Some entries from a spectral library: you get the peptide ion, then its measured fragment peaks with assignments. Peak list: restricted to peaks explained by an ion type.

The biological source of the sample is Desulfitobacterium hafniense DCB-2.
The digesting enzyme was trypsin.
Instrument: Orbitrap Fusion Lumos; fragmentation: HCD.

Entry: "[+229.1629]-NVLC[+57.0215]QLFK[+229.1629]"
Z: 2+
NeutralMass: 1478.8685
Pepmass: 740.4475
mz_array: [133.0437, 230.1715, 274.1237, 289.0982, 316.2202, 344.2153, 376.2783, 402.1828, 415.2896, 443.2845, 523.3477, 528.3746, 556.3692, 636.4325, 688.4055, 716.4005, 731.9324, 746.4797, 747.4651, 764.4912, 816.4650, 827.4330, 844.4601, 907.4972, 924.5227, 929.5502, 957.5444, 1037.6077, 1076.6178, 1104.6136, 1136.6775]
intensity_array: [3.55, 100.00, 4.58, 10.36, 19.35, 94.70, 47.16, 13.08, 44.67, 75.05, 47.26, 5.97, 49.03, 30.38, 15.68, 25.84, 15.40, 3.55, 10.06, 18.89, 19.04, 3.08, 50.56, 5.18, 43.98, 10.97, 33.50, 42.95, 4.49, 15.62, 15.38]
assignment: ["imm. C(cam)", "tag ion", "internal LC[+57.0215]", "internal C[+57.0215]Q", "a1", "b1", "y1", "internal LC[+57.0215]Q", "a2", "b2", "y2", "a3", "b3", "y3", "a4", "b4", "p-NH3 2+", "y4-H2O", "y4-NH3", "y4", "a5", "b5-NH3", "b5", "y5-NH3", "y5", "a6", "b6", "y6", "a7", "b7", "y7"]
Reliability: 0.99